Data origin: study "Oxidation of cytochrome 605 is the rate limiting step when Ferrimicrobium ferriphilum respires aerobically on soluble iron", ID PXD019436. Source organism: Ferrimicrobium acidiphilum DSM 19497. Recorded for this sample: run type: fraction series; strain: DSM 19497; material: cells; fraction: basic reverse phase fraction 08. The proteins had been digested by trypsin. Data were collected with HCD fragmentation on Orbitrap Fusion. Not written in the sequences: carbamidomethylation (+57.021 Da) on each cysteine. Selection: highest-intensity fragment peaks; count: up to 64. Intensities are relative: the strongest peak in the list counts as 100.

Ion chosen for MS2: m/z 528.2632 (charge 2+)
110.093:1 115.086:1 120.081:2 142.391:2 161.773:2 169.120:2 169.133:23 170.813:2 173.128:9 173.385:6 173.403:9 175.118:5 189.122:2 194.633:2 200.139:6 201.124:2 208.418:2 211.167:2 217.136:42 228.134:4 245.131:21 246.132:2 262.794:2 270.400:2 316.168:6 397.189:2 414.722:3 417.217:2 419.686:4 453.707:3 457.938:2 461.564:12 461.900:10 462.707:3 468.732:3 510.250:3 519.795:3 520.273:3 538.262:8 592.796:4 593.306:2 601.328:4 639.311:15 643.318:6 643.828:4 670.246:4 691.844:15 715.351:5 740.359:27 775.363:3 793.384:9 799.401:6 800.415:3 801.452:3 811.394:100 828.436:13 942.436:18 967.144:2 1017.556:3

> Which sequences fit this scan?
LMATTTFDR
Estimated probability: 99%

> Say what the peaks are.
immonium F (120.081); y1+ (175.118); a2+ (217.136); b2+ (245.131); b3+ (316.168); b4+ (417.217); y4+ (538.262); y5+ (639.311); y6+ (740.359); y7-H2O+ (793.384); y7+ (811.394); y8+ (942.436)